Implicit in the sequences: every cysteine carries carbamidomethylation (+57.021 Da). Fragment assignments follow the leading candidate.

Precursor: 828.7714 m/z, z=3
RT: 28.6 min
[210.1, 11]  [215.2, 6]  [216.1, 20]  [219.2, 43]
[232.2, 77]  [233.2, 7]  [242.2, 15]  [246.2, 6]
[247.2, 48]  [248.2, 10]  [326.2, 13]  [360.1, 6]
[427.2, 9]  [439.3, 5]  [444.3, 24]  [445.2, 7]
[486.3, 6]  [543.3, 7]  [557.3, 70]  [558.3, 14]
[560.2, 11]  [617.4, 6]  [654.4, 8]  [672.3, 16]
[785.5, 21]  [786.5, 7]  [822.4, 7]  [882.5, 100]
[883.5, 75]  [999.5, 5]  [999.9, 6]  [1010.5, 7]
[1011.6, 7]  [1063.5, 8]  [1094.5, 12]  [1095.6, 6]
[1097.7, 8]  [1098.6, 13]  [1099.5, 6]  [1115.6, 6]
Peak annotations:
y2: 232.2
y4: 444.3
y5: 557.3
y6: 672.3
y7: 785.5
y8: 882.5
y9: 1010.5
y10: 1097.7
y18++: 999.5
b2: 247.2
b3: 360.1
b5: 617.4
y2-NH3: 215.2
y4-NH3: 427.2
a2: 219.2
y4 isotope: 445.2
y5 isotope: 558.3
y7 isotope: 786.5
Hits:
#1 VFIKENNGKEEVSKPLDIPDGR (0.99)
Modifications: none
Share of listed intensity explained: 64%
Cleavages seen: 12 of 21
Measured neutral mass: 2483.292 Da
Stretches of unproven order: V1-F2, N6-V12, P19-D20, G21-R22

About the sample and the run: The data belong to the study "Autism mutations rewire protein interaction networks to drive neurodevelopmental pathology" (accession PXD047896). Origin (species): Homo sapiens. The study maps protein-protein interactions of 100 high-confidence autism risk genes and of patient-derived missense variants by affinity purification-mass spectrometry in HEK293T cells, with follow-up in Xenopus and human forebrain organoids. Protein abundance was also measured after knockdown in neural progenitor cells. Sample details: method: Orbitrap Fusion Lumos, label-free. Protease: trypsin. Method used for fragmentation: HCD. Fragment masses are of low resolution, good to about 0.5 m/z.